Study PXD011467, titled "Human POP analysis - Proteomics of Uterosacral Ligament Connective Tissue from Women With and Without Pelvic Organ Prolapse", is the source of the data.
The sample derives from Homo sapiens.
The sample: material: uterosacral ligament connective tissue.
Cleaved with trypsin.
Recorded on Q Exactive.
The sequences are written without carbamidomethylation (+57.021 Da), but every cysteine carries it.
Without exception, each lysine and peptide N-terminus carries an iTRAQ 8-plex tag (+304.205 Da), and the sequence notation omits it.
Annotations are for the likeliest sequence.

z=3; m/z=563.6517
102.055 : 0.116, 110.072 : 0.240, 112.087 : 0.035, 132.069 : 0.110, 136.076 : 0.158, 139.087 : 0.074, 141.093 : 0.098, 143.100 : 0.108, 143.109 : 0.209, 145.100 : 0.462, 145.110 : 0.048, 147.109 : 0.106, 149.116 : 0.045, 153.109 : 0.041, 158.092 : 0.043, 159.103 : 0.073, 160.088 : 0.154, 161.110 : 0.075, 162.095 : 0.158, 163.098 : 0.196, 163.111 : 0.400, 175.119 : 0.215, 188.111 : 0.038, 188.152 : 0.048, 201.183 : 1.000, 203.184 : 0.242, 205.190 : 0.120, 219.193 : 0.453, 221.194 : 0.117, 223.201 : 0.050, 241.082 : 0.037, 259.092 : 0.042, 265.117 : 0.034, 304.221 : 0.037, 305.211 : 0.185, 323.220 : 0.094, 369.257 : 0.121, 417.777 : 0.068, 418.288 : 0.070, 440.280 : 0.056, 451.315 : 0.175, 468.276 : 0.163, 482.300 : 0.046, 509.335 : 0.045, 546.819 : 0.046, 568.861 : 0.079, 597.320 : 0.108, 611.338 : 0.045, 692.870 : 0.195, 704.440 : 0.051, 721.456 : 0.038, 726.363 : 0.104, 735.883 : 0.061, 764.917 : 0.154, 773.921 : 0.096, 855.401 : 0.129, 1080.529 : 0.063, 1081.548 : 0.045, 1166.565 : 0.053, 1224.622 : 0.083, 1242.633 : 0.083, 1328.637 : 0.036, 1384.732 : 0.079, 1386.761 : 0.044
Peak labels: 175.119 [y1]; 721.456 [y3]; 417.777 [y4²⁺]; 482.300 [y5²⁺]; 546.819 [y6²⁺]; 611.338 [y7²⁺]; 468.276 [b1]; 597.320 [b2]; 726.363 [b3]; 855.401 [b4]; 158.092 [y1-NH3]; 704.440 [y3-NH3]; 440.280 [a1]; 102.055 [immonium E]; 112.087 [immonium R-NH3]; 136.076 [immonium Y]; 305.211 [intact tag]
First choice: YEEEINKR, probability 99%
Modified residues: only the fixed ones
Formula: C60[13C]14H121N19[15N]2O23
Error: -1.3 ppm
Cleavages seen: 6 of 7
Precursor neutral mass: 1687.933 Da